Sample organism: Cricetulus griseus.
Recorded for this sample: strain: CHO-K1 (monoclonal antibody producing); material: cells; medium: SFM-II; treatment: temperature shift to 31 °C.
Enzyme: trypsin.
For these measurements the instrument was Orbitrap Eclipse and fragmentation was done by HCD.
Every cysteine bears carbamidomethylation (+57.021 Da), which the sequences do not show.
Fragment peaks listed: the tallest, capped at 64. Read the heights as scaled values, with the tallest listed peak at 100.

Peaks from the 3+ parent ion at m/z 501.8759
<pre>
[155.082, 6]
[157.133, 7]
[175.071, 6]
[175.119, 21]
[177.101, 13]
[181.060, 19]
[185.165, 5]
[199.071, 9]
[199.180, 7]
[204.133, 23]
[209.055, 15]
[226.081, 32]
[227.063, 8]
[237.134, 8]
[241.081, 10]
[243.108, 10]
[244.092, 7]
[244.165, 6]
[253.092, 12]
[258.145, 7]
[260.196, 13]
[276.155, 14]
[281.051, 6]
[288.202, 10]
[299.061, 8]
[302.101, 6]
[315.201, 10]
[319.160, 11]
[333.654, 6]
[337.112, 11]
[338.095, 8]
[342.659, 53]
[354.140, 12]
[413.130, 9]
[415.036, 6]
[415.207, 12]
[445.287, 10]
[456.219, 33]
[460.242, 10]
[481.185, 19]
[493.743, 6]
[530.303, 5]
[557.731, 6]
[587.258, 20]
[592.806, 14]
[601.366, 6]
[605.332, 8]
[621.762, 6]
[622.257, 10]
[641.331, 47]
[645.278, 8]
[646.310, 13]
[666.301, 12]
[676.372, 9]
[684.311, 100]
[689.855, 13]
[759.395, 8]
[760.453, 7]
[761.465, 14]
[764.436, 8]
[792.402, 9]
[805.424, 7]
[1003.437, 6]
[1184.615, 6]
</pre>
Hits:
  ENQEDGFPMHDGK (prob. 99%)
Chemical formula: C62H90N18O24S
Calculated monoisotopic mass: 1502.6096 Da
Bond coverage: 6 of 12
Measured neutral mass: 1502.606 Da
Assignments:
- y2, 204.133
- b2-H2O, 226.081
- b2-NH3, 227.063
- internal-NQ, 243.108
- b2, 244.092
- internal-HD, 253.092
- y3, 319.160
- y6-H2O^2+, 333.654
- y6^2+, 342.659
- b3-H2O, 354.140
- y4, 456.219
- internal-PMHD, 481.185
- y10-H2O^2+, 557.731
- y5, 587.258
- y11-H2O^2+, 621.762
- y11-NH3^2+, 622.257
- y6-H2O, 666.301
- y6, 684.311